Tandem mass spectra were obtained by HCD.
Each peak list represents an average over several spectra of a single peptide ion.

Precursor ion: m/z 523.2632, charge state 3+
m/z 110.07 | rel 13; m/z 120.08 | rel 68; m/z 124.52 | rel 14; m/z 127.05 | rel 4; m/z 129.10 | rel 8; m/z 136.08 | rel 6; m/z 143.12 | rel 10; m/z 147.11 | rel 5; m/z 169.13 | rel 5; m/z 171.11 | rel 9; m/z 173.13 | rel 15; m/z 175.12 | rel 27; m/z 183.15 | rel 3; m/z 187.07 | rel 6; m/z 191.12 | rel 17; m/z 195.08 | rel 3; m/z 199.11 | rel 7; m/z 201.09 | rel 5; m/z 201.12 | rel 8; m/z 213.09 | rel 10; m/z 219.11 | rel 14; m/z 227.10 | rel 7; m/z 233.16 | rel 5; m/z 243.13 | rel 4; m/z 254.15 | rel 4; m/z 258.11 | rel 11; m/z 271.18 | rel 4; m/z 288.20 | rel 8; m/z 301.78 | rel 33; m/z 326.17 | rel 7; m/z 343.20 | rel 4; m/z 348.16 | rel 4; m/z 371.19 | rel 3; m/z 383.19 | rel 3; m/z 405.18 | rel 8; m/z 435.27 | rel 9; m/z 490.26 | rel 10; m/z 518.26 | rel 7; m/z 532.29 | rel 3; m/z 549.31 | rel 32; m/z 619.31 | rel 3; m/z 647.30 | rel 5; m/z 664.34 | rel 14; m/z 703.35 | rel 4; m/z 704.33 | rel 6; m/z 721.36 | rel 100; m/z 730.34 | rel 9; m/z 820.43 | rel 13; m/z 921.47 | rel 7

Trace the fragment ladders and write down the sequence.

Precursor m/z 523.2632, charge 3+, neutral mass 1566.768 Da.

y fragments, read from the C-terminus, starting with one water and one proton (19.018):
y1 175.12: +156.10 = R
y2 288.20: +113.08 = L/I
y3 435.27: +147.07 = F
y4 549.31: +114.04 = N
y5 664.34: +115.03 = D
y6 721.36: +57.02 = G
y7 820.43: +99.07 = V
y8 921.47: +101.04 = T
Spacing between the final y ion and MH+: 646.31 = a gap of unknown composition

From the N-terminus, the b series, with one proton (1.007) as its origin:
b2 219.11: +218.10 = possibly A + F (order not shown)
b3 348.16: +129.05 = E
b4 405.18: +57.02 = G
b5 518.26: +113.08 = L/I
b6 647.30: +129.04 = E

Together the steps give [218.10 Da]EGLETVGDNFLR, with each open stretch written as its mass. Mass does not tell L from I, so L stands for either.

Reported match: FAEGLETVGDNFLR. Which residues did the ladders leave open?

FA accounts for the 218.10 gap (calc. 218.106).
The whole peptide comes to 1566.768 Da, against 1566.768 measured.

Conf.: almost certain, 99%
Explained peaks: F immonium at 120.08, internal GL-CO at 143.12, internal GL at 171.11, internal TV-CO at 173.13, y1 at 175.12, internal EG at 187.07, a2 at 191.12, internal AE at 201.09, internal TV at 201.12, b2 at 219.11, internal LE at 243.13, internal AEG at 258.11, y2-NH3 at 271.18, y2 at 288.20, b3 at 348.16, internal AEGL at 371.19, b4 at 405.18, y3 at 435.27, a5 at 490.26, b5 at 518.26, y4-NH3 at 532.29, y4 at 549.31, a6 at 619.31, b6 at 647.30, y5 at 664.34, y6-H2O at 703.35, y6-NH3 at 704.33, y6 at 721.36, b7-H2O at 730.34, y7 at 820.43, y8 at 921.47